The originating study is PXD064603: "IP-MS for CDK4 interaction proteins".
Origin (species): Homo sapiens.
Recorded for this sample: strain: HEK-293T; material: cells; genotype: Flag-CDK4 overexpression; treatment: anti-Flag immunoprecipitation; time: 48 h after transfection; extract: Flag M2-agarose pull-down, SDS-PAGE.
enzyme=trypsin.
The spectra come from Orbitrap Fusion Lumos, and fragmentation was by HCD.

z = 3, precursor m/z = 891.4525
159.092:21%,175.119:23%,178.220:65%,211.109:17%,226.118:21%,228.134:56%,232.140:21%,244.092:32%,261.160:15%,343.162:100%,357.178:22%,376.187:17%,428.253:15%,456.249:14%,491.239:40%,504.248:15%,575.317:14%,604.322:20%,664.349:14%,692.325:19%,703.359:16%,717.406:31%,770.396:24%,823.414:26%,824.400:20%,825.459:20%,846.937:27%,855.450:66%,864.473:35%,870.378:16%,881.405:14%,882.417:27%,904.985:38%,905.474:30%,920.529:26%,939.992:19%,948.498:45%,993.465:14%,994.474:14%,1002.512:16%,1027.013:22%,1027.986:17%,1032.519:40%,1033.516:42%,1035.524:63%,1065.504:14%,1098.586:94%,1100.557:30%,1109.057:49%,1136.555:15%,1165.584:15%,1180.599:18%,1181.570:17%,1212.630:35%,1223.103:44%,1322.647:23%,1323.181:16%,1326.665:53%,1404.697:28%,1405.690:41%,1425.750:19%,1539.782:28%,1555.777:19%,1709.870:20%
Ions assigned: y1 175.119, b2-NH3 211.109, b2 228.134, y2 232.140, int QD 244.092, int LF 261.160, b3 343.162, int QDL 357.178, int DLF 376.187, b4 456.249, y4 491.239, int QDLF 504.248, y5 604.322, y6 717.406, y13++ 770.396, y15-NH3++ 846.937, y15++ 855.450, y7 864.473, y16++ 904.985, y17-NH3++ 939.992, y17++ 948.498, y18-NH3++ 1027.013, y18++ 1035.524, y9 1098.586, y19-NH3++ 1100.557, y19++ 1109.057, y20++ 1165.584, y10 1212.630, y21++ 1223.103, y11 1326.665, y12 1425.750, y13 1539.782, y15 1709.870
Possible sequences: {"VQDLFC(+71.04)SVGLNVNNPHFLIMQGR": "90%"}
Formula: C118H186N34O33S2; Theoretical neutral mass: 2671.3363 Da; Cleavages seen: 18 of 22; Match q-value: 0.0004